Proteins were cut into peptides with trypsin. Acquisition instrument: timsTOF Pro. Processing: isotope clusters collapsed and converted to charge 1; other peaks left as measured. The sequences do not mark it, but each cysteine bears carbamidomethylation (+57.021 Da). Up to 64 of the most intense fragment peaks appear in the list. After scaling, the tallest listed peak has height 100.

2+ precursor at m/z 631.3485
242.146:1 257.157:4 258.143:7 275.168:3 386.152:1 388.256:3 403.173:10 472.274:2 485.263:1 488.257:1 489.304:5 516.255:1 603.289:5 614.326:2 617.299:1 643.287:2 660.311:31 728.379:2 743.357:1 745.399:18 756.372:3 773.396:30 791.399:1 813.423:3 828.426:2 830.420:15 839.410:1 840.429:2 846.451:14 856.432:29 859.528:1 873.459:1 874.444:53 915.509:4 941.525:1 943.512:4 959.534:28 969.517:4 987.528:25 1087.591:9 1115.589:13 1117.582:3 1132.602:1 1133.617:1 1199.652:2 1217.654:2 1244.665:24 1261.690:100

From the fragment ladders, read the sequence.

For the precursor at m/z 631.3485 in charge state 2+, the neutral mass is 1260.682 Da.

Reading from the C-terminal end, the y series starts at water plus a proton (19.018):
y2 275.168: +256.150 = a gap consistent with K + Q
y3 388.256: +113.088 = L/I
y4 489.304: +101.048 = T
y? 859.528: +370.224 = a gap, left open
MH+ minus the last y ion: 402.16 = a gap, left open

From a start of one proton (1.007), the b ions read from the N-terminal end:
b? 403.173: +402.166 = a gap, left open
b? 516.255: +113.082 = L/I
b? 603.289: +87.034 = S
b? 660.311: +57.022 = G
b? 773.396: +113.085 = L/I
b? 874.444: +101.048 = T
b? 987.528: +113.084 = L/I
b? 1115.589: +128.061 = Q
(MH+ - H2O) less the final b ion: 128.09 = K

The steps fix [gap 402.166]LSGLTLQK, where a mass stands for residues that they leave open. L is written for L/I.

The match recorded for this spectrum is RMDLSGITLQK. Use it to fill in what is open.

Gap 402.166 -> RMD (402.169)
Total: 1260.686 Da calculated, 1260.682 Da from the precursor.

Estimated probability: 99%
Fragment assignments: y2-NH3 258.143; y2 275.168; b3-NH3 386.152; y3 388.256; b3 403.173; y4-NH3 472.274; b9-H2O^2 485.263; y4 489.304; b4 516.255; b5 603.289; b6-NH3 643.287; b6 660.311; a7 745.399; b7-NH3 756.372; b7 773.396; a8 846.451; b8-H2O 856.432; y8 859.528; b8 874.444; a9 959.534; b9-H2O 969.517; b9 987.528; y10-H2O 1087.591; b10 1115.589; p 1261.690